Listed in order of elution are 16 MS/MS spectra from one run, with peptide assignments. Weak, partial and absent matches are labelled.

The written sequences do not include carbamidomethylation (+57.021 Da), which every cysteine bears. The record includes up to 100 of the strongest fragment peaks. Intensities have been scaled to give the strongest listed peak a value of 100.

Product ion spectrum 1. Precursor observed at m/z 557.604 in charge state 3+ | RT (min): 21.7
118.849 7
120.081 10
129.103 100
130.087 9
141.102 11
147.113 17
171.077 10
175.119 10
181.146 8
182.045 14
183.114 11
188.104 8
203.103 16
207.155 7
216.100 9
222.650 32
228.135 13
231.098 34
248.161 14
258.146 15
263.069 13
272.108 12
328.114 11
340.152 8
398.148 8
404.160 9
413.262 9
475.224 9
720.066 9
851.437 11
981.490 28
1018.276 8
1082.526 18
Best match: INTEMTAEKEEFTK
How sure: 0.90
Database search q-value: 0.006
Peak assignments: 120.08 = F immonium, 129.10 = y(1)-H2O, 130.09 = y(1)-NH3, 147.11 = y(1), 228.14 = b(2), 248.16 = y(2), 981.49 = y(8)

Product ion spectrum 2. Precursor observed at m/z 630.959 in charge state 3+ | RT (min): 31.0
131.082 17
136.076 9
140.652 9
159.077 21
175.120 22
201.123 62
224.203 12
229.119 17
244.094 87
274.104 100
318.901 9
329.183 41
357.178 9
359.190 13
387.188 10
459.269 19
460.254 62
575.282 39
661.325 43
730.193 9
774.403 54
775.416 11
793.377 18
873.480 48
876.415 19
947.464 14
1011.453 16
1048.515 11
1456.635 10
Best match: not identified

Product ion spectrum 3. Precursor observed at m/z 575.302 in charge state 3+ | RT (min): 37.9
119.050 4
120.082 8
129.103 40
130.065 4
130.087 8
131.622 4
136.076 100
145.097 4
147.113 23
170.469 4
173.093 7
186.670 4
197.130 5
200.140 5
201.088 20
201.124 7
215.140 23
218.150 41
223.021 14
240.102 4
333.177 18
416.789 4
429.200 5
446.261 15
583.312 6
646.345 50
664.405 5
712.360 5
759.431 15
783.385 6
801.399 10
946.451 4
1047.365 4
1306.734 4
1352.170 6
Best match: ELTKEEAYIAELDAK picked at isotope +1
How sure: 0.90
Peak assignments: 129.10 = y(1)-H2O, 130.09 = y(1)-NH3, 136.08 = Y immonium, 147.11 = y(1), 173.09 = internal EA-CO, 200.14 = y(2)-H2O, 201.09 = internal EA, 201.12 = y(2)-NH3, 215.14 = a(2), 218.15 = y(2), 333.18 = y(3), 429.20 = internal AELD, 446.26 = y(4), 583.31 = b(5)-H2O, 646.35 = y(6), 759.43 = y(7), 783.39 = b(7)-H2O, 801.40 = b(7), 946.45 = b(8)-H2O

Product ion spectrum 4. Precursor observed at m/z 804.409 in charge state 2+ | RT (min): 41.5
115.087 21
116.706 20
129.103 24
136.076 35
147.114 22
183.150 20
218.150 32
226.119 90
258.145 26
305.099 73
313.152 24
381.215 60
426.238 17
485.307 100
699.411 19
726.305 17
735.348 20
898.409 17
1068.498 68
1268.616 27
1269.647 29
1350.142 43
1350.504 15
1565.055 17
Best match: no confident match

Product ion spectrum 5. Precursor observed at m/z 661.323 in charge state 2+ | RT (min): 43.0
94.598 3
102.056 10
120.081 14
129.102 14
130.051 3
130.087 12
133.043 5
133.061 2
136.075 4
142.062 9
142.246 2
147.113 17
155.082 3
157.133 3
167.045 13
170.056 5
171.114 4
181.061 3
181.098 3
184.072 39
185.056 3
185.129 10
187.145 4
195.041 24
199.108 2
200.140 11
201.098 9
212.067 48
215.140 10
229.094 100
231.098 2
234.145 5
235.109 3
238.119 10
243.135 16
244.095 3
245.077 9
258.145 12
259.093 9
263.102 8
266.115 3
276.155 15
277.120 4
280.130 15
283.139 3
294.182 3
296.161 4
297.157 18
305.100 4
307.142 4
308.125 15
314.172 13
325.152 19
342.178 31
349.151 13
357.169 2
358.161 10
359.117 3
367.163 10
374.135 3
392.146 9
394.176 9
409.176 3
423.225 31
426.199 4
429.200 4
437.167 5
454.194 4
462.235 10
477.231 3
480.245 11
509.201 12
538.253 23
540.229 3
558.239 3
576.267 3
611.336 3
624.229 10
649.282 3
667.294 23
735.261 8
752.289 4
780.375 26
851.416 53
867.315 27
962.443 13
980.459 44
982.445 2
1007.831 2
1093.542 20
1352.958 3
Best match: no peptide assigned

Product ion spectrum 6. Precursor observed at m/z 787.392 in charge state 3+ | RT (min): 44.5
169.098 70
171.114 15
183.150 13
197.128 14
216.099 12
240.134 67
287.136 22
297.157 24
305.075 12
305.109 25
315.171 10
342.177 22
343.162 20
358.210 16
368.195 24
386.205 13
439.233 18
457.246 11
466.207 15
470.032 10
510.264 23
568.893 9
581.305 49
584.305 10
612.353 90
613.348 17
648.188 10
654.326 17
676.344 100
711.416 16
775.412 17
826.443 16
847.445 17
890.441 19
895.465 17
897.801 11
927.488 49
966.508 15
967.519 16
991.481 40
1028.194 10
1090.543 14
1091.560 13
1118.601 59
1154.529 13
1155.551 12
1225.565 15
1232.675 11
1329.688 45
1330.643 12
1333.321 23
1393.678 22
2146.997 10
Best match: no confident match

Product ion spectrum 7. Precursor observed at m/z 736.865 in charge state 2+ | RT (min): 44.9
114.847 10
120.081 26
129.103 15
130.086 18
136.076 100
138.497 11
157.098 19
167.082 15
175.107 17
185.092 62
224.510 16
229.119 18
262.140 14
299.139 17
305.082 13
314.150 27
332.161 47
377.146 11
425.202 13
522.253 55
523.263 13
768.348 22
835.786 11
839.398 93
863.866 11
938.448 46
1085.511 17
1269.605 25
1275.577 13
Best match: VKEM[Oxidation]AGYRPYDK
How sure: 0.45
Peak assignments: 129.10 = y(1)-H2O, 130.09 = y(1)-NH3, 136.08 = Y immonium, 262.14 = y(2), 425.20 = y(3), 522.25 = y(4)

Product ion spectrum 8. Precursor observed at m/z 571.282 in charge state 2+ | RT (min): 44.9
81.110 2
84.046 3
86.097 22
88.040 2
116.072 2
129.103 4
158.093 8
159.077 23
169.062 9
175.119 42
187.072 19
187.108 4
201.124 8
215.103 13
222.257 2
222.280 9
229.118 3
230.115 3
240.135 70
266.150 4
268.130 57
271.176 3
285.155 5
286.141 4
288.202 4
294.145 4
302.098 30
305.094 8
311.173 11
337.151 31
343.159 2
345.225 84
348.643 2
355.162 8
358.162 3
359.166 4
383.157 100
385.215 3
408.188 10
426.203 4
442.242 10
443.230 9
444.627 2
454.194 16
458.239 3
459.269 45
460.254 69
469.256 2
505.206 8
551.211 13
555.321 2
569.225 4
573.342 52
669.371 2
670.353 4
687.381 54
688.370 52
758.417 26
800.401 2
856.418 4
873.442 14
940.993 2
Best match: unassigned

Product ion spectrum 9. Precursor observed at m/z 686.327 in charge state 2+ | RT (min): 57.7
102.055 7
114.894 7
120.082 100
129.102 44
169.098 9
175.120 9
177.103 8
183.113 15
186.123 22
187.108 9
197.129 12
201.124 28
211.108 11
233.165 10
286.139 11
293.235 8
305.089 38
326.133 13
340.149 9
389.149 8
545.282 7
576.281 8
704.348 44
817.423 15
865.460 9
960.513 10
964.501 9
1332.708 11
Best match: unknown

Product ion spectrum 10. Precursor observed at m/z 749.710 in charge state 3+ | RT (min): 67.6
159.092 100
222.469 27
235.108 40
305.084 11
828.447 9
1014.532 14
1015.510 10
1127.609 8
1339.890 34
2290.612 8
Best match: DFWGSVANDKIWGPEEAVVK
How sure: 0.60
Peak assignments: 159.09 = W immonium, 235.11 = a(2), 828.45 = y(8), 1014.53 = y(9), 1127.61 = y(10)

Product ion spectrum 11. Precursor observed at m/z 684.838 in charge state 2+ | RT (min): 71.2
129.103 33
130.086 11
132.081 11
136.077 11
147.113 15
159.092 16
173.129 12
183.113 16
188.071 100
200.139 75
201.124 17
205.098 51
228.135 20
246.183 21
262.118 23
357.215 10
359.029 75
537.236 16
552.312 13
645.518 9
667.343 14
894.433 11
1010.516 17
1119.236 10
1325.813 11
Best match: unassigned

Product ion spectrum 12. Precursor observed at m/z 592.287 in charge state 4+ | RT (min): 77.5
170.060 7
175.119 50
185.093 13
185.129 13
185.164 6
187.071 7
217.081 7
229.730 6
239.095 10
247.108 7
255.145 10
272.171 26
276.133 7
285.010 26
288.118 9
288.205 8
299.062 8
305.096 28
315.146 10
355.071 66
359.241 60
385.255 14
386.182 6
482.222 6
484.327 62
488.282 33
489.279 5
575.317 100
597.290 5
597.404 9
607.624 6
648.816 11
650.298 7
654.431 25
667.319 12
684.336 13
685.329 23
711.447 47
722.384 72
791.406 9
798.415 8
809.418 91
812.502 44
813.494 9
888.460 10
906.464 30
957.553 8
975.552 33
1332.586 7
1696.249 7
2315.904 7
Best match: unknown

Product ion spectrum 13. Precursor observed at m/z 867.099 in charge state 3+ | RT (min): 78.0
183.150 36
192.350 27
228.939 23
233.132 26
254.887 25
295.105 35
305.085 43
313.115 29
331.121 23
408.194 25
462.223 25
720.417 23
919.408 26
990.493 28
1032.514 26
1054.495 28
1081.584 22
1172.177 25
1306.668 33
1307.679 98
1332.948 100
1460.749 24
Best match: no peptide assigned

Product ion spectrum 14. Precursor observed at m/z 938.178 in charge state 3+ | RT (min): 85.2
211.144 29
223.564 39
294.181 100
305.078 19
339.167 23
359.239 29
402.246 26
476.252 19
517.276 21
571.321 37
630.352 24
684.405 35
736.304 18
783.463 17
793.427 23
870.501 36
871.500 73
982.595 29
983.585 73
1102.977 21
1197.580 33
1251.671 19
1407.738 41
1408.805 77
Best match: no confident match

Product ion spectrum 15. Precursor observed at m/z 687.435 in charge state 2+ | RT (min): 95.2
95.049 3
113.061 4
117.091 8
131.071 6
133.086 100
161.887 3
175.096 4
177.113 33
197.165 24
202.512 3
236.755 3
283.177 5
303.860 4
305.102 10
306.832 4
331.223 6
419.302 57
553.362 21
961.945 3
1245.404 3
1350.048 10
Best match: unknown

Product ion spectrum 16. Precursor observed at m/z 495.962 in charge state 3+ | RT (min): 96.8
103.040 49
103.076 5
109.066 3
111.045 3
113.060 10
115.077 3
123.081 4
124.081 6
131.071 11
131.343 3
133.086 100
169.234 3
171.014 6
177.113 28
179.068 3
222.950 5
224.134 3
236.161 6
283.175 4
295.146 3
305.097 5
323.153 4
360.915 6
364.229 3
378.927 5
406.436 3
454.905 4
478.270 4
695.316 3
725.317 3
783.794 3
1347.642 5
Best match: RSLVRM[Oxidation]VPGVLSR
How sure: 0.35
Peak assignments: 364.23 = y(7)^2, 478.27 = b(8)^2

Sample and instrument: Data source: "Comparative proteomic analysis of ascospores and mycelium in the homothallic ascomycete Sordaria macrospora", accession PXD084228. The biological material was derived from Sordaria macrospora. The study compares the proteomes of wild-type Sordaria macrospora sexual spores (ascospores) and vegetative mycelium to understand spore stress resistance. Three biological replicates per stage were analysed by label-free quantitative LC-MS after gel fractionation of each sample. The sample: genotype: wild type; medium: SWG medium. Proteolytic enzyme: trypsin. Fragmentation was carried out by HCD, with Q Exactive HF as the instrument.